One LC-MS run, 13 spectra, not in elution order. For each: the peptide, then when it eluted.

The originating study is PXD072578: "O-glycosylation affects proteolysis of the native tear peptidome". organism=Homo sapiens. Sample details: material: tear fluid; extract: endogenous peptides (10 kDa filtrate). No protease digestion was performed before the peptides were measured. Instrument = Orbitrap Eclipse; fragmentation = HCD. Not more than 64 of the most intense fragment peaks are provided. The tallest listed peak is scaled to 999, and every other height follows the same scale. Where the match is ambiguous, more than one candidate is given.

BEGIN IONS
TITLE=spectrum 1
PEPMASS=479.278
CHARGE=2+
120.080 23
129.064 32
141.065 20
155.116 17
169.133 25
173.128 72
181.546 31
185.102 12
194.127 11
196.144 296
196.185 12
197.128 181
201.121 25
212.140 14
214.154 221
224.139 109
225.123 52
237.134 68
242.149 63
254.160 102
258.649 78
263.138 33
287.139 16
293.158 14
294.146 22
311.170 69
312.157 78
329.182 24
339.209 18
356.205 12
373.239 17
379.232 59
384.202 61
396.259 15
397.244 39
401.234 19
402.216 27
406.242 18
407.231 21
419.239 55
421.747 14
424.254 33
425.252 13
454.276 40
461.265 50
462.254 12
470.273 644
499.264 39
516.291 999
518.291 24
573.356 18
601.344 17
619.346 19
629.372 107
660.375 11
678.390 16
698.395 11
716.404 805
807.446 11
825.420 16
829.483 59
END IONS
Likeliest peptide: QLSLPRFP (high, 99%)
Interpreted peaks: 120.080: imm(F); 173.128: internal-LS-CO; 201.121: internal-LS; 214.154: a2; 224.139: b2-H2O; 225.123: b2-NH3; 242.149: b2; 254.160: internal-PR; 258.649: y4²⁺; 263.138: y2; 311.170: b3-H2O; 312.157: b3-NH3; 329.182: b3; 339.209: b6-H2O²⁺; 402.216: y3-NH3; 406.242: y7-H2O²⁺; 419.239: y3; 421.747: b7²⁺; 424.254: b4-H2O; 454.276: internal-SLPR; 470.273: p-H2O²⁺; 499.264: y4-NH3; 516.291: y4; 629.372: y5; 678.390: b6-NH3; 698.395: y6-H2O; 716.404: y6; 829.483: y7
Recorded at 58.7 min

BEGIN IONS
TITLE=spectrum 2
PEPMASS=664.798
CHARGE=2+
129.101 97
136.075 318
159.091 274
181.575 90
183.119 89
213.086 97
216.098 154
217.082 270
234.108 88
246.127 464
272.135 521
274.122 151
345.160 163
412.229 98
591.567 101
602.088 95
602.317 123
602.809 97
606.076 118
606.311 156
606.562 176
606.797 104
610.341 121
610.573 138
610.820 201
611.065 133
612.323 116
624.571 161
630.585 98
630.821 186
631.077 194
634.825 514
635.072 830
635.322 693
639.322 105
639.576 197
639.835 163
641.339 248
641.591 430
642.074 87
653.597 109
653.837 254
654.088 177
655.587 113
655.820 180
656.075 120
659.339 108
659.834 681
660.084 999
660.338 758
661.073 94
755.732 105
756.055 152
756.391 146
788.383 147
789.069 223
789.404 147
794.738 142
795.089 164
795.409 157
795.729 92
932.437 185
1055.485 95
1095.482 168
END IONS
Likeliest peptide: C[+57.0215]LAKWESGYNT (high, 99%)
Interpreted peaks: 136.075: imm(Y); 159.091: imm(W); 216.098: y2-H2O; 217.082: y2-NH3; 234.108: y2; 246.127: a2; 274.122: b2; 345.160: b3; 659.339: b5; 788.383: b6; 932.437: b8; 1055.485: y9; 1095.482: b9
Recorded at 42.1 min

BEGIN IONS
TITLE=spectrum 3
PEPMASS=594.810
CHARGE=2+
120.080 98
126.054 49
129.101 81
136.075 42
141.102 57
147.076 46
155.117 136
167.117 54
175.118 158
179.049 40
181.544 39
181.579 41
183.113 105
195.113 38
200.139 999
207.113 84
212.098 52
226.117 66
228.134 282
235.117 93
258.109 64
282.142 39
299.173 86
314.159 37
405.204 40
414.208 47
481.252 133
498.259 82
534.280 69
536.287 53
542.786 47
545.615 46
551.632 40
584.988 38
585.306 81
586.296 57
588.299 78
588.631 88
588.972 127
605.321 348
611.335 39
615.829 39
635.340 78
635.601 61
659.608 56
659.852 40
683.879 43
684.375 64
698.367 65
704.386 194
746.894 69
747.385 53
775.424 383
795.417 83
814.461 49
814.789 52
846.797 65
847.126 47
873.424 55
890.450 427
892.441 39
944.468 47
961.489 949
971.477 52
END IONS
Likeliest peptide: NIADAVAC[+57.0215]AKR (high, 99%)
Interpreted peaks: 175.118: y1; 200.139: a2; 228.134: b2; 258.109: internal-ADA; 282.142: b3-NH3; 299.173: b3; 481.252: y9²⁺; 534.280: y4; 586.296: p-NH3²⁺; 605.321: y5; 704.386: y6; 775.424: y7; 873.424: y8-NH3; 890.450: y8; 944.468: y9-NH3; 961.489: y9
Recorded at 31.0 min

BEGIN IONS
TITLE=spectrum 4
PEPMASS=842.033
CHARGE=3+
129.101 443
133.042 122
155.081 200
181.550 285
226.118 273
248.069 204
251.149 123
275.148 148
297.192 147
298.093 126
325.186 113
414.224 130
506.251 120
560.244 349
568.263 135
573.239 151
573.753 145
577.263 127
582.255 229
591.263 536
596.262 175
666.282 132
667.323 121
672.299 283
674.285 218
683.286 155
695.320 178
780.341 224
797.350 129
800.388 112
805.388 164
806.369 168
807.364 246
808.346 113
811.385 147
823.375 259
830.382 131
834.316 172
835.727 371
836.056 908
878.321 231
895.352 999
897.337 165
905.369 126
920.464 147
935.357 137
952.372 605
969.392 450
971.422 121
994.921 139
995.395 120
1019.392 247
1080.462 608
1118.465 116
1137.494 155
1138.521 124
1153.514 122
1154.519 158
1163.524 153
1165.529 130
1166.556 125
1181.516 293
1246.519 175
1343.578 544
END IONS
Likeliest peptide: RYWC[+57.0215]NDGKTPGAVNAC[+57.0215]HLSC[+57.0215]SA (high, 99%)
Interpreted peaks: 133.042: imm(C(cam)); 155.081: internal-PG; 226.118: internal-PGA; 248.069: internal-SC[+57.0215]; 251.149: internal-HL; 325.186: internal-PGAV; 506.251: b3; 582.255: b9-H2O²⁺; 591.263: b9²⁺; 666.282: b4; 672.299: y13²⁺; 674.285: y6; 806.369: y16-H2O²⁺; 834.316: y7; 878.321: b6-NH3; 895.352: b6; 905.369: y8; 935.357: b7-NH3; 952.372: b7; 1019.392: y9; 1080.462: b8; 1118.465: y10; 1153.514: a9; 1154.519: a9 13C; 1163.524: b9-H2O; 1181.516: b9; 1246.519: y12; 1343.578: y13
Recorded at 38.4 min

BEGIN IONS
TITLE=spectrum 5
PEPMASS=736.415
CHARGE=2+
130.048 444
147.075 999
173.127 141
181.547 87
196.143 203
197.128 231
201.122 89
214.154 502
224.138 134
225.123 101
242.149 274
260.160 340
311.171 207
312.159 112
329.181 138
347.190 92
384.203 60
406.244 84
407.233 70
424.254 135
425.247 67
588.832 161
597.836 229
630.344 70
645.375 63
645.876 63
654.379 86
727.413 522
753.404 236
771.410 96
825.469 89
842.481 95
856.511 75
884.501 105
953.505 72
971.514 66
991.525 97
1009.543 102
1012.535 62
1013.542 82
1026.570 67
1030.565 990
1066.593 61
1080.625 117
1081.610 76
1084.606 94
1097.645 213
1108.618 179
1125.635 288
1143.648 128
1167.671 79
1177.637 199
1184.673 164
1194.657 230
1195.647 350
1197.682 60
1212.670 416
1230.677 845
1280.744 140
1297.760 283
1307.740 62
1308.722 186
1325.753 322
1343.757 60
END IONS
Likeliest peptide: QLSLPRFPSVSLQ (high, 99%)
Interpreted peaks: 130.048: y1-NH3; 147.075: y1; 173.127: internal-LS-CO; 201.122: internal-LS; 214.154: a2; 224.138: b2-H2O; 225.123: b2-NH3; 242.149: b2; 260.160: y2; 311.171: b3-H2O; 329.181: b3; 347.190: y3; 424.254: b4-H2O; 597.836: b11-H2O²⁺; 630.344: y6; 654.379: b12-H2O²⁺; 727.413: p-H2O²⁺; 842.481: b7; 1009.543: b9-NH3; 1013.542: y9-NH3; 1026.570: b9; 1030.565: y9; 1097.645: a10; 1108.618: b10-NH3; 1125.635: b10; 1143.648: y10; 1184.673: a11; 1194.657: b11-H2O; 1195.647: b11-NH3; 1212.670: b11; 1230.677: y11; 1297.760: a12; 1307.740: b12-H2O; 1308.722: b12-NH3; 1325.753: b12; 1343.757: y12
Recorded at 66.8 min

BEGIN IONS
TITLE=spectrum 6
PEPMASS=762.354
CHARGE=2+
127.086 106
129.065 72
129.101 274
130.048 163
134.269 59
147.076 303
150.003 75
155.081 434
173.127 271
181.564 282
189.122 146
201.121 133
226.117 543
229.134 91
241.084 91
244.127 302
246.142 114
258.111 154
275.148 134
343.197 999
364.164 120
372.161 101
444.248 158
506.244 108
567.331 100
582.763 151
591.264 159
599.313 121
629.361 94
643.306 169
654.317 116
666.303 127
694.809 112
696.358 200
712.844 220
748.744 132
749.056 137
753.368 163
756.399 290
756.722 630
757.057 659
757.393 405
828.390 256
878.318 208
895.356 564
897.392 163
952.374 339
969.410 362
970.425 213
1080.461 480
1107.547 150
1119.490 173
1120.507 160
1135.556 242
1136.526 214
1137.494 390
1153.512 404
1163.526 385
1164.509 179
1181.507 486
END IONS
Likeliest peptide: RYWC[+57.0215]NDGKTPGAV (high, 99%)
Interpreted peaks: 189.122: y2; 226.117: internal-PGA; 246.142: y3; 343.197: y4; 444.248: y5; 506.244: b3; 591.264: b9²⁺; 629.361: y7; 694.809: b12-H2O²⁺; 878.318: b6-NH3; 895.356: b6; 952.374: b7; 1080.461: b8; 1153.512: a9; 1163.526: b9-H2O; 1164.509: b9-NH3; 1181.507: b9
Recorded at 33.6 min

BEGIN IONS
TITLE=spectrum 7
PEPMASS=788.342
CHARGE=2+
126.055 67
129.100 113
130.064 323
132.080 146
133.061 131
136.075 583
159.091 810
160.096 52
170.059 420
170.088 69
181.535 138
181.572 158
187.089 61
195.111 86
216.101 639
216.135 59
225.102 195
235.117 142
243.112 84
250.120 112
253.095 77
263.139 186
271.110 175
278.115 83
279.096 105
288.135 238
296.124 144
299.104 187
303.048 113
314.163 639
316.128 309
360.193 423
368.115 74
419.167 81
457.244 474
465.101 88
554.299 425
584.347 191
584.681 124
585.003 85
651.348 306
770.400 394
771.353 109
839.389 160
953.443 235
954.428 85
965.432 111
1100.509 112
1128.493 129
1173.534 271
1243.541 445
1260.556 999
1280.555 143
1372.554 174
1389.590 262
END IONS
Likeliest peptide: WESGYNTRATNYN (high, 99%)
Interpreted peaks: 133.061: y1; 136.075: imm(Y); 159.091: imm(W); 278.115: y2-H2O; 279.096: y2-NH3; 288.135: a2; 296.124: y2; 316.128: b2; 839.389: y7; 953.443: y8; 1173.534: y10; 1243.541: y11-NH3; 1260.556: y11; 1280.555: b11; 1372.554: y12-NH3; 1389.590: y12
Recorded at 36.1 min

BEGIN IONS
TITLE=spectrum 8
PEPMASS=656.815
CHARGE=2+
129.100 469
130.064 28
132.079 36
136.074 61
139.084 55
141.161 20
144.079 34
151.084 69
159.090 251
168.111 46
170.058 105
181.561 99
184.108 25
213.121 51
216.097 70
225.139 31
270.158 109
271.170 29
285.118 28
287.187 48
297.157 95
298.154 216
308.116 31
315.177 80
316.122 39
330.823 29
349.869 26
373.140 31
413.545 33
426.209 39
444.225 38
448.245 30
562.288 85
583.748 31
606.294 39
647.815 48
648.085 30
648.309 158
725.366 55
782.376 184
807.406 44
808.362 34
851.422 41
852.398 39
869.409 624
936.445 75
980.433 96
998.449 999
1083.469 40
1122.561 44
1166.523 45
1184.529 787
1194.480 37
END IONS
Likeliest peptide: KWESGYNTRAT (high, 99%)
Interpreted peaks: 136.074: imm(Y); 159.090: imm(W); 216.097: internal-NT; 287.187: a2; 298.154: b2-NH3; 315.177: b2; 426.209: b3-H2O; 444.225: b3; 448.245: y4; 562.288: y5; 647.815: p-H2O²⁺; 648.309: p-NH3²⁺; 725.366: y6; 782.376: y7; 852.398: y8-NH3; 869.409: y8; 980.433: y9-H2O; 998.449: y9; 1166.523: y10-H2O; 1184.529: y10
Recorded at 24.3 min

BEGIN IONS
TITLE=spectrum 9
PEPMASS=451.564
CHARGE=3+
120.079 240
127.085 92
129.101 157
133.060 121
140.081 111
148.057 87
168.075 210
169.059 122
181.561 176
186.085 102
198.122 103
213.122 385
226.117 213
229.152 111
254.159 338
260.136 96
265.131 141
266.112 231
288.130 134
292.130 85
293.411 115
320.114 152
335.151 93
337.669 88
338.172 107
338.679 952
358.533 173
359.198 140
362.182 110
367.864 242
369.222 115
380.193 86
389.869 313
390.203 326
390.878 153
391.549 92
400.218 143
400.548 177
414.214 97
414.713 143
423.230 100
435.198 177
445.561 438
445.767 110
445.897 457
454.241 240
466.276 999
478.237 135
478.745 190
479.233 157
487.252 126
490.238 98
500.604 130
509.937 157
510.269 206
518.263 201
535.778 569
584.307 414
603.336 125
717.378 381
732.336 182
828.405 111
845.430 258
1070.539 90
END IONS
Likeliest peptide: QGPPQQGGHPRPP (high, 99%)
Interpreted peaks: 168.075: b2-H2O; 169.059: b2-NH3; 186.085: b2; 198.122: internal-PQ-CO; 213.122: y2; 226.117: internal-PQ; 254.159: internal-PR; 265.131: b3-H2O; 266.112: b3-NH3; 359.198: y7²⁺; 362.182: b4-H2O; 369.222: y3; 380.193: b4; 389.869: y11³⁺; 390.203: y11³⁺ 13C; 414.713: y8-NH3²⁺; 423.230: y8²⁺; 435.198: b9-H2O²⁺; 445.561: p-H2O³⁺; 445.897: p-NH3³⁺; 466.276: y4; 478.745: y9-NH3²⁺; 487.252: y9²⁺; 490.238: b5-H2O; 535.778: y10²⁺; 584.307: y11²⁺; 603.336: y5; 717.378: y7; 732.336: b8-H2O; 828.405: y8-NH3; 845.430: y8; 1070.539: y10
Recorded at 20.4 min

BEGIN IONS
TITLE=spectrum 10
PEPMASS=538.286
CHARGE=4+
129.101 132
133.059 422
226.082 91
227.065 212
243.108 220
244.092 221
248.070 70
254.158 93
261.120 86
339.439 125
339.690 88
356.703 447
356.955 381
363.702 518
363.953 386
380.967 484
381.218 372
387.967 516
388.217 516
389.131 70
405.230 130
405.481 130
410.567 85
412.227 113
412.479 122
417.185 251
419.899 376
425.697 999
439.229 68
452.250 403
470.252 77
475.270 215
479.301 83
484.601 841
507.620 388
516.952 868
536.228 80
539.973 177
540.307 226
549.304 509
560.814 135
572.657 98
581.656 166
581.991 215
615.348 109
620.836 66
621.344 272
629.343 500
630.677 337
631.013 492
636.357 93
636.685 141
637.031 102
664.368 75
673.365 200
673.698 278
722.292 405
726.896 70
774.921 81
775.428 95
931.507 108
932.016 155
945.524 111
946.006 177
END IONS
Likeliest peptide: RPPKPGGHHRHPPPPPFQN (high, 99%)
Interpreted peaks: 133.059: y1; 243.108: y2-H2O; 244.092: y2-NH3; 254.158: b2; 261.120: y2; 405.230: b8-H2O²⁺; 419.899: b11³⁺; 452.250: b12³⁺; 479.301: b4; 484.601: b13³⁺; 516.952: b14³⁺; 549.304: b15³⁺; 560.814: b10²⁺; 581.656: b16³⁺; 581.991: b16³⁺ 13C; 620.836: b11-NH3²⁺; 629.343: b11²⁺; 630.677: b17³⁺; 631.013: b17³⁺ 13C; 673.365: b18³⁺; 673.698: b18³⁺ 13C; 774.921: b14²⁺; 775.428: b14²⁺ 13C; 945.524: b17²⁺
Recorded at 21.8 min

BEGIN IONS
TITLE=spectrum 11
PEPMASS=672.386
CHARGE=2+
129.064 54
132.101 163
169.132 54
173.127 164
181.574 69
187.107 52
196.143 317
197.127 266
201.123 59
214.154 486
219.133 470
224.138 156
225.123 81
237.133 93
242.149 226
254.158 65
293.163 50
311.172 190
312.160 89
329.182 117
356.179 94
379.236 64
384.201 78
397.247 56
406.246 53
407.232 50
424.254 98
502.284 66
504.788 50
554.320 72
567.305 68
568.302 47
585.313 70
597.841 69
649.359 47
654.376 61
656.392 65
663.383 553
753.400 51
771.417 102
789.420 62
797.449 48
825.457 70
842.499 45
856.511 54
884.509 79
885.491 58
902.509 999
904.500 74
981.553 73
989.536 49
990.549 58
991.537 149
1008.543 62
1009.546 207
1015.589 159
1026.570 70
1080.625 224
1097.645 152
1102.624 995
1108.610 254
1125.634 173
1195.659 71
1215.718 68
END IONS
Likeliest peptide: QLSLPRFPSVSL (high, 99%)
Interpreted peaks: 132.101: y1; 187.107: internal-SV; 201.123: y2-H2O; 214.154: a2; 219.133: y2; 224.138: b2-H2O; 225.123: b2-NH3; 242.149: b2; 254.158: internal-PR; 311.172: b3-H2O; 312.160: b3-NH3; 329.182: b3; 424.254: b4-H2O; 502.284: y5; 504.788: b9-H2O²⁺; 554.320: b10-H2O²⁺; 585.313: internal-PRFPS; 597.841: b11-H2O²⁺; 649.359: y6; 663.383: p-H2O²⁺; 825.457: b7-NH3; 842.499: b7; 884.509: y8-H2O; 885.491: y8-NH3; 902.509: y8; 1008.543: b9-H2O; 1009.546: b9-NH3; 1015.589: y9; 1026.570: b9; 1097.645: a10; 1102.624: y10; 1108.610: b10-NH3; 1125.634: b10; 1195.659: b11-NH3; 1215.718: y11
Recorded at 70.2 min

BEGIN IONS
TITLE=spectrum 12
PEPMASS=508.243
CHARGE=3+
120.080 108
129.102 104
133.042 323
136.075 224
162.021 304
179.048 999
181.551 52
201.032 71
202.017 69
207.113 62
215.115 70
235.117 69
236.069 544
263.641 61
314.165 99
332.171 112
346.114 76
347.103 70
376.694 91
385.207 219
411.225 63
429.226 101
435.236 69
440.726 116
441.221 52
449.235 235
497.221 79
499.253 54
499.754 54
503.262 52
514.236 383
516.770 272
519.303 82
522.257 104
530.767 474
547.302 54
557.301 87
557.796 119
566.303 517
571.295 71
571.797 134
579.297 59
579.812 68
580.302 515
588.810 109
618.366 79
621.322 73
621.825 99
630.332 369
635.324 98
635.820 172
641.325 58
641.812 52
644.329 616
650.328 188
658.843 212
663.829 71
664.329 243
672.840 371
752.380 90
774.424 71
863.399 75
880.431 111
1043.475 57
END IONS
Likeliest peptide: QNRDVRQYVQGC[+57.0215] (high, 99%)
Interpreted peaks: 133.042: imm(C(cam)); 136.075: imm(Y); 179.048: y1; 215.115: a2; 236.069: y2; 346.114: y3-H2O; 347.103: y3-NH3; 376.694: b6-NH3²⁺; 385.207: b6²⁺; 440.726: b7-NH3²⁺; 449.235: b7²⁺; 514.236: b4; 522.257: b8-NH3²⁺; 530.767: b8²⁺; 547.302: internal-VRQY; 571.295: b9-H2O²⁺; 580.302: b9²⁺; 635.324: b10-H2O²⁺; 635.820: b10-NH3²⁺; 644.329: b10²⁺; 663.829: b11-H2O²⁺; 664.329: b11-NH3²⁺; 672.840: b11²⁺; 752.380: b6-NH3; 880.431: b7-NH3
Recorded at 30.6 min

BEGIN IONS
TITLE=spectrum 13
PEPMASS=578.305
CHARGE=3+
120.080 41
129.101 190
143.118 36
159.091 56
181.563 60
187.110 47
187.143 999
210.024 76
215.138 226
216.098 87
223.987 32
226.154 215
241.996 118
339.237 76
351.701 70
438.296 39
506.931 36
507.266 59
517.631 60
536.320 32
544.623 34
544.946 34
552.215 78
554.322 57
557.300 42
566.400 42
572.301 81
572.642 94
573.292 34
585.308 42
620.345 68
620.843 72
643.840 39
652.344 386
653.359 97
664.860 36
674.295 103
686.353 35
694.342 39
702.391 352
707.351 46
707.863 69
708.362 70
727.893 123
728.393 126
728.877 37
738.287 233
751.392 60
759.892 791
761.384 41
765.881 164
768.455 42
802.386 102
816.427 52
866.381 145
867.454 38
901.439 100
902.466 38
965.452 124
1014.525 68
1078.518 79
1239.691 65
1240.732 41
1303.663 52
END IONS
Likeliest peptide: TLSQPKIVKWDRDM[+15.9949] (high, 98%)
Interpreted peaks: 159.091: imm(W); 187.143: a2; 215.138: b2; 216.098: internal-SQ; 226.154: internal-PK; 339.237: internal-PKI; 506.931: y12³⁺; 507.266: y12³⁺ 13C; 544.623: y13³⁺; 552.215: y4; 566.400: internal-PKIVK; 572.301: p-H2O³⁺; 572.642: p-NH3³⁺; 620.345: y10-CH4SO²⁺; 620.843: y10-CH4SO²⁺ 13C; 643.840: y10-NH3²⁺; 652.344: y10²⁺; 707.863: y11-NH3²⁺; 708.362: y11-NH3²⁺ 13C; 727.893: y12-CH4SO²⁺; 728.393: y12-CH4SO²⁺ 13C; 738.287: y5; 751.392: y12-NH3²⁺; 759.892: y12²⁺; 768.455: b7; 802.386: y6-CH4SO; 816.427: y13²⁺; 866.381: y6; 965.452: y7; 1078.518: y8; 1239.691: y10-CH4SO; 1303.663: y10
Recorded at 37.7 min